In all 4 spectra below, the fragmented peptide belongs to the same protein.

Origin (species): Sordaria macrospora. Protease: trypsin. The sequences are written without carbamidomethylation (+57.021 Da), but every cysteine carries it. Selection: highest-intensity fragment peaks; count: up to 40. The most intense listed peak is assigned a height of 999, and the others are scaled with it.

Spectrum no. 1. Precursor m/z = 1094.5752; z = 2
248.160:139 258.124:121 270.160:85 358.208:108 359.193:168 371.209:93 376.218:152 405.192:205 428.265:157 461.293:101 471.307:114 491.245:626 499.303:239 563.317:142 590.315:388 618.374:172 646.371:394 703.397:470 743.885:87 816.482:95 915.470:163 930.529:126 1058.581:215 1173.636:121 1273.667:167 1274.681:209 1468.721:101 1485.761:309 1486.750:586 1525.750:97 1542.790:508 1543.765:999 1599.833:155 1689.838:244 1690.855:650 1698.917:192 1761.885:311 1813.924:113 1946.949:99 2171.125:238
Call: KIWAFGPDTNGANLLVDQTK
Est. probability: 99%
Also possible: -
Peak labels: 248.160 (y2+), 376.218 (y3+), 491.245 (y4+), 590.315 (y5+), 816.482 (y7+), 930.529 (y8+), 1058.581 (y10+), 1273.667 (y12+), 1542.790 (y15+), 1689.838 (y16+), 1946.949 (y18+), 428.265 (b3+), 499.303 (b4+), 646.371 (b5+), 703.397 (b6+), 915.470 (b8+), 1485.761 (b14+), 358.208 (y3-H2O+), 359.193 (y3-NH3+), 1525.750 (y15-NH3+), 1468.721 (b14-NH3+), 471.307 (a4+), 618.374 (a5+), 258.124 (internal WA), 371.209 (internal IWA), 405.192 (internal WAF)

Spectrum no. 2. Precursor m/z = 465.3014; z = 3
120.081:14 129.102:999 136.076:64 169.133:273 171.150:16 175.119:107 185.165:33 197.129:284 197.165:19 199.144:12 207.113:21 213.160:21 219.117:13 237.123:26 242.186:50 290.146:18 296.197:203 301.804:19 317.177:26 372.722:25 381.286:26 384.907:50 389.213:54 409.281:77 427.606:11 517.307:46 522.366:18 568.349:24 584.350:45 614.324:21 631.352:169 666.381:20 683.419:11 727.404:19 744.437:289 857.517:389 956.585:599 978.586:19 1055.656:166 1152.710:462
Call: IKPVVIINKVDR
Est. probability: 99%
Also possible: -
Peak labels: 175.119 (y1+), 290.146 (y2+), 389.213 (y3+), 517.307 (y4+), 631.352 (y5+), 744.437 (y6+), 372.722 (y6++), 857.517 (y7+), 956.585 (y8+), 1055.656 (y9+), 1152.710 (y10+), 384.907 (y10+++), 427.606 (y11+++), 242.186 (b2+), 614.324 (y5-NH3+), 727.404 (y6-NH3+), 568.349 (y10-NH3++), 169.133 (internal PV-CO), 171.150 (internal VV-CO), 185.165 (internal VI-CO), 197.129 (internal PV), 199.144 (internal VV), 213.160 (internal VI), 296.197 (internal PVV), 409.281 (internal PVVI), 522.366 (internal PVVII)

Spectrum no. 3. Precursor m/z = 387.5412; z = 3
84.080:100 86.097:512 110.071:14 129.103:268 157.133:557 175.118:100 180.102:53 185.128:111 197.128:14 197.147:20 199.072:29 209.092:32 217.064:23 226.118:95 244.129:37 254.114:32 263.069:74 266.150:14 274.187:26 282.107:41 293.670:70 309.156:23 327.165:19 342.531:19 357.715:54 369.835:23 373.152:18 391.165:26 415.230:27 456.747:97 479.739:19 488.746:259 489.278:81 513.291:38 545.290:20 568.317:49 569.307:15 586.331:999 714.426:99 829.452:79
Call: ALM[+15.9949]DKPTNVR
Est. probability: 99%
Also possible: -
Peak labels: 175.118 (y1+), 274.187 (y2+), 489.278 (y4+), 586.331 (y5+), 293.670 (y5++), 714.426 (y6+), 357.715 (y6++), 829.452 (y7+), 415.230 (y7++), 488.746 (y8++), 545.290 (y9++), 185.128 (b2+), 568.317 (y5-H2O+), 569.307 (y5-NH3+), 456.747 (y8-CH4SO++), 479.739 (y8-H2O++), 513.291 (y9-CH4SO++), 157.133 (a2+), 244.129 (internal DK), 263.069 (internal M[+15.9949]D), 391.165 (internal M[+15.9949]DK), 84.080 (immonium K-NH3), 86.097 (immonium L/I)

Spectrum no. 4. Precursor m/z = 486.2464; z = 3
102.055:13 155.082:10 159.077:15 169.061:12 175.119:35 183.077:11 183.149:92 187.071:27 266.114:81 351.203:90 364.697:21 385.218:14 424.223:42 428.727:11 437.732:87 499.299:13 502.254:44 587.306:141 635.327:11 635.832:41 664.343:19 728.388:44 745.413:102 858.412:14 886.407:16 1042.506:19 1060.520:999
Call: EGPIGEEPMRSVR
Est. probability: 99%
Also possible: -
Peak labels: 175.119 (y1+), 745.413 (y6+), 437.732 (y7++), 502.254 (y8++), 1060.520 (y9+), 587.306 (y10++), 635.832 (y11++), 424.223 (y11+++), 664.343 (y12++), 187.071 (b2+), 728.388 (y6-NH3+), 364.697 (y6-NH3++), 428.727 (y7-H2O++), 1042.506 (y9-H2O+), 169.061 (b2-H2O+), 266.114 (b3-H2O+), 102.055 (a1+), 159.077 (a2+), 155.082 (internal GP)

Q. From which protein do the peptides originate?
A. Elongation factor 2 (SMACR_00852, A0A8S9A7J5).

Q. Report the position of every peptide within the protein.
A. ALMDKPTNVR (11-20), IKPVVIINKVDR (153-164), KIWAFGPDTNGANLLVDQTK (633-652), EGPIGEEPMRSVR (674-686).

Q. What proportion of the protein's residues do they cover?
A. 55 of its 844 residues (7%).